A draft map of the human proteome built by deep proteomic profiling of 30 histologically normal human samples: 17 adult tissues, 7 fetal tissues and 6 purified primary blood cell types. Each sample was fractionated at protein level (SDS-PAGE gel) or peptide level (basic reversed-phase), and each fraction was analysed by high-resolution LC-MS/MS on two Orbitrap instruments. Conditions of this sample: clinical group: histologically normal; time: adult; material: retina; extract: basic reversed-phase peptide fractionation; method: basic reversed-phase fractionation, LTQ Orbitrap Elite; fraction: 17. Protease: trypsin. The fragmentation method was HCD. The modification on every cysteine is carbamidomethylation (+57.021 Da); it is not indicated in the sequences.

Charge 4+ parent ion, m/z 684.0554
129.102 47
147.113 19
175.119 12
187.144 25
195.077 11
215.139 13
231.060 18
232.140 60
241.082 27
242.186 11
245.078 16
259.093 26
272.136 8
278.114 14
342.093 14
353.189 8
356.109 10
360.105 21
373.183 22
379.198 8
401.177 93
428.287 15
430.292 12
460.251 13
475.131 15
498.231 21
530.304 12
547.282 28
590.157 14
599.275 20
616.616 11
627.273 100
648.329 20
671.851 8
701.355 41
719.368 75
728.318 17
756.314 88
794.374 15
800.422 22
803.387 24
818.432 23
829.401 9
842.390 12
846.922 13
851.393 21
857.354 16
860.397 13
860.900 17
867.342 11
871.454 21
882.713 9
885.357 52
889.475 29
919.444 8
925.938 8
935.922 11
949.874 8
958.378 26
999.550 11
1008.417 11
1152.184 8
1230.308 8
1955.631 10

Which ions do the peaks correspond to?
175.119 y1; 232.140 y2; 460.251 y4; 547.282 y5; 648.329 y6; 719.368 y7; 818.432 y8; 889.475 y9; 860.397 y16 2+; 272.136 b2; 401.177 b3; 498.231 b4; 627.273 b5; 756.314 b6; 885.357 b7; 958.378 b16 2+; 701.355 y7-H2O; 800.422 y8-H2O; 871.454 y9-H2O; 999.550 y10-H2O; 671.851 y13-H2O 2+; 794.374 y15-NH3 2+; 851.393 y16-H2O 2+; 867.342 b7-H2O; 949.874 b16-NH3 2+; 373.183 a3; 599.275 a5; 728.318 a6; 231.060 int DD; 241.082 int EE-H2O; 242.186 int LK; 245.078 int DE; 259.093 int EE; 342.093 int EDD-H2O; 360.105 int EDD; 475.131 int DDED; 860.900 y16 2+ M+1

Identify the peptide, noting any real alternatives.
RDEPEEEEDDEDDLKAVATSLDGR (confident)

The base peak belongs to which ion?
That's b5 at m/z 627.273, in other words the first 5 residues (RDEPE), charge 1+.

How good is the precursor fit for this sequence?
The m/z calculates to 684.0547, so the error is +1.0 ppm.

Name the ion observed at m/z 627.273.
Ion: b5. m/z: 627.273. Corresponds to the first 5 residues (RDEPE), charge 1+.

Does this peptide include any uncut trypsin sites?
Cleavage did not occur after R1 and K15; the total is 2.